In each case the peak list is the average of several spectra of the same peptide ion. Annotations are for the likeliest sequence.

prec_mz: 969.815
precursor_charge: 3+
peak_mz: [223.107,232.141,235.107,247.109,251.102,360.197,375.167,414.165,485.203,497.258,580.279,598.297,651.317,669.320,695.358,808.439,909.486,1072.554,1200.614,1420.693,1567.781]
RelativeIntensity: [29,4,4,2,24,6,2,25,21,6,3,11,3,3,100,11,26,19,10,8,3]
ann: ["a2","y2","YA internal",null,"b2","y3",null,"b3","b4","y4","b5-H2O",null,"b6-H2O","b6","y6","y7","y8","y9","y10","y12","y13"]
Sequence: SYYALAESVKN[Deamidated]IFGYQYTIPTHQGR - confident
PTMs: deamidation on N11
Theoretical neutral mass: 2906.4239 Da
Intensity explained: 95%
Protein match: Tryptophanase (tnaA, P0A853)
Protein positions: 79-103
Protein's organism: Escherichia coli
Order taken from the database: S1-Y2, L5-A6, E7-I12, G14-Y15, P20-T21, G24-R25

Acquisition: The specimen is from Escherichia coli. MS2 fragmentation method: HCD.